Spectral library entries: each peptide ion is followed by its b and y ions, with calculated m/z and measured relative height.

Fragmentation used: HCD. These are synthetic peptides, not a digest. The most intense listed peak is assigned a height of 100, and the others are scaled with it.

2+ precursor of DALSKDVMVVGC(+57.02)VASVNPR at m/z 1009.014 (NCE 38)
(175.119;25.3) <y1>
(187.071;25.6) <b2>
(272.172;27.8) <y2>
(300.155;26.5) <b3>
(386.215;12.0) <y3>
(387.187;15.2) <b4>
(515.282;4.3) <b5>
(572.315;12.2) <y5>
(630.309;46.5) <b6>
(643.352;7.2) <y6>
(729.378;19.0) <b7>
(742.421;12.4) <y7>
(902.451;16.2) <y8>
(959.473;100.0) <y9>
(959.487;100.0) <b9>
(1058.541;87.0) <y10>
(1058.555;87.0) <b10>
(1157.609;59.3) <y11>
(1288.650;69.1) <y12>
(1387.719;29.8) <y13>
(1502.745;39.0) <y14>
(1630.840;4.4) <y15>

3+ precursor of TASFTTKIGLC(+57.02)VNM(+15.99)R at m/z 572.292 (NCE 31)
(173.092;90.1) <b2>
(175.119;29.9) <y1>
(260.124;17.3) <b3>
(322.154;4.6) <y2>
(348.152;6.2) <y5^2>
(436.197;13.1) <y3>
(535.266;20.4) <y4>
(553.794;30.3) <y9^2>
(604.318;39.4) <y10^2>
(654.842;72.1) <y11^2>
(695.296;31.8) <y5>
(728.376;38.1) <y12^2>
(737.383;2.9) <b7>
(771.892;100.0) <y13^2>
(807.411;11.0) <y14^2>
(808.380;12.1) <y6>
(865.402;77.1) <y7>
(907.488;3.3) <b9>
(978.486;44.8) <y8>
(1106.581;9.1) <y9>
(1207.629;3.3) <y10>

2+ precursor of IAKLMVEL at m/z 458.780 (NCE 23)
(132.102;91.6) <y1>
(185.128;26.5) <b2>
(261.145;17.9) <y2>
(313.223;3.7) <b3>
(328.712;4.7) <b6^2>
(360.213;7.4) <y3>
(393.233;38.3) <b7^2>
(426.307;5.4) <b4>
(557.348;23.4) <b5>
(604.337;3.5) <y5>
(656.416;60.2) <b6>
(732.432;55.7) <y6>
(785.459;100.0) <b7>
(803.470;72.2) <y7>

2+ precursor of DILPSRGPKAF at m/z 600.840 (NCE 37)
(166.086;12.0) <y1>
(229.118;64.2) <b2>
(237.123;7.4) <y2>
(342.202;3.4) <b3>
(365.218;0.7) <y3>
(430.243;30.4) <y8^2>
(462.271;1.3) <y4>
(486.785;8.4) <y9^2>
(518.301;6.0) <b10^2>
(519.293;2.3) <y5>
(543.327;0.3) <y10^2>
(675.394;1.6) <y6>
(682.388;1.2) <b6>
(739.410;1.4) <b7>
(762.426;7.3) <y7>
(859.478;100.0) <y8>
(964.557;3.4) <b9>
(972.562;16.2) <y9>
(1035.595;0.4) <b10>

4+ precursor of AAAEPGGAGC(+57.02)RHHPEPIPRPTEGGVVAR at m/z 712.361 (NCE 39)
(143.081;59.7) <b2>
(175.119;40.2) <y1>
(214.119;47.1) <b3>
(343.161;6.7) <b4>
(525.626;3.3) <y15^3>
(558.336;9.4) <y6>
(569.820;15.8) <y11^2>
(674.888;100.0) <y13^2>
(739.410;5.1) <y14^2>
(741.383;4.4) <y20^3>
(765.063;3.8) <y21^3>
(784.070;7.1) <y22^3>
(787.936;55.1) <y15^2>
(788.426;48.9) <y8>
(803.077;23.4) <y23^3>
(835.428;92.1) <y24^3>
(856.466;8.8) <y16^2>
(878.442;4.6) <y25^3>
(902.121;8.4) <y26^3>
(924.995;8.4) <y17^2>
(1080.529;4.6) <b21^2>

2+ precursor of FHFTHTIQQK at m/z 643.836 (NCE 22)
(147.113;7.9) <y1>
(275.171;12.1) <y2>
(285.135;100.0) <b2>
(403.230;11.7) <y3>
(432.203;32.0) <b3>
(501.772;6.9) <y8^2>
(506.754;4.9) <b8^2>
(516.314;6.5) <y4>
(533.251;11.2) <b4>
(570.301;39.9) <y9^2>
(570.783;36.0) <b9^2>
(617.362;13.4) <y5>
(670.310;7.4) <b5>
(754.421;14.8) <y6>
(771.357;5.1) <b6>
(855.468;29.7) <y7>
(884.441;10.7) <b7>
(1002.537;82.1) <y8>
(1012.500;13.3) <b8>
(1140.558;7.9) <b9>

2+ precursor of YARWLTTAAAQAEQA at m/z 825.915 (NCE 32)
(218.114;55.7) <y2>
(391.209;21.3) <b3>
(482.256;24.6) <b8^2>
(517.775;39.9) <b9^2>
(553.293;24.8) <b10^2>
(652.841;18.3) <b12^2>
(690.372;28.1) <b5>
(791.420;26.9) <b6>
(892.468;15.7) <b7>
(963.505;51.6) <b8>
(1034.542;78.1) <b9>
(1105.579;100.0) <b10>
(1233.637;61.0) <b11>
(1304.675;32.3) <b12>
(1433.717;58.7) <b13>

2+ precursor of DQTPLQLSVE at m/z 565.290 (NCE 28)
(148.060;100.0) <y1>
(244.093;8.8) <b2>
(247.129;26.1) <y2>
(334.161;2.9) <y3>
(345.140;7.3) <b3>
(447.245;3.8) <y4>
(683.336;4.5) <b6>
(796.420;5.0) <b7>
(883.452;8.9) <b8>
(982.520;5.0) <b9>

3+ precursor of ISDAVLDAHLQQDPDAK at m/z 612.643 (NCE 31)
(147.113;52.9) <y1>
(201.123;62.8) <b2>
(218.150;36.2) <y2>
(316.150;16.3) <b3>
(387.187;17.3) <b4>
(430.230;58.8) <y4>
(526.262;10.9) <y9^2>
(619.294;16.5) <y11^2>
(675.836;51.9) <y12^2>
(725.370;43.1) <y13^2>
(760.889;40.0) <y14^2>
(818.402;61.8) <y15^2>
(861.918;100.0) <y16^2>
(914.458;12.6) <y8>
(1051.517;13.8) <y9>
(1237.581;12.7) <y11>

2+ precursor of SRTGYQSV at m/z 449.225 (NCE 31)
(118.086;48.6) <y1>
(205.118;84.3) <y2>
(244.140;10.3) <b2>
(283.140;4.7) <b5^2>
(333.177;5.1) <y3>
(345.188;2.4) <b3>
(347.169;4.2) <b6^2>
(390.685;8.2) <b7^2>
(402.210;21.0) <b4>
(565.273;98.3) <b5>
(693.331;100.0) <b6>
(780.363;29.5) <b7>

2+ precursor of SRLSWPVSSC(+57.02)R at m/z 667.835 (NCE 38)
(175.119;43.1) <y1>
(244.140;21.2) <b2>
(357.224;2.8) <b3>
(364.198;13.7) <b6^2>
(422.182;4.2) <y3>
(444.257;29.2) <b4>
(509.214;9.7) <y4>
(608.282;9.9) <y5>
(630.336;34.5) <b5>
(705.335;100.0) <y6>
(826.457;15.8) <b7>
(891.414;22.3) <y7>
(913.489;9.4) <b8>
(978.446;30.6) <y8>
(1000.521;3.3) <b9>
(1091.530;27.0) <y9>

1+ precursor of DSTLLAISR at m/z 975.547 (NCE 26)
(175.119;14.7) <y1>
(417.198;7.1) <b4>
(530.282;9.9) <b5>
(601.319;22.0) <b6>
(714.403;10.6) <b7>
(860.520;100.0) <y8>

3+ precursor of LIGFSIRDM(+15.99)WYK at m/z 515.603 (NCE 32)
(147.113;11.2) <y1>
(227.175;9.6) <b2>
(284.197;1.1) <b3>
(310.176;10.6) <y2>
(322.149;0.5) <y4^2>
(496.255;2.0) <y3>
(514.255;0.9) <y7^2>
(557.771;4.8) <y8^2>
(631.305;4.0) <y9^2>
(643.291;4.5) <y4>
(659.816;100.0) <y10^2>
(716.358;19.3) <y11^2>
(758.318;0.9) <y5>
(914.419;0.9) <y6>
(1027.503;0.4) <y7>
(1114.535;1.9) <y8>

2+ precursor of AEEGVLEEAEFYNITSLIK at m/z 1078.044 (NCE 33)
(147.113;16.9) <y1>
(201.087;100.0) <b2>
(260.197;16.9) <y2>
(330.130;37.8) <b3>
(373.281;15.2) <y3>
(387.151;52.3) <b4>
(460.313;35.9) <y4>
(486.219;51.3) <b5>
(561.361;58.1) <y5>
(599.304;20.9) <b6>
(674.445;17.3) <y6>
(728.346;16.4) <b7>
(788.488;44.7) <y7>
(857.389;12.4) <b8>
(951.551;37.2) <y8>
(1098.619;52.2) <y9>
(1227.662;63.3) <y10>
(1298.699;51.5) <y11>
(1427.742;49.0) <y12>
(1556.784;45.8) <y13>
(1669.868;49.4) <y14>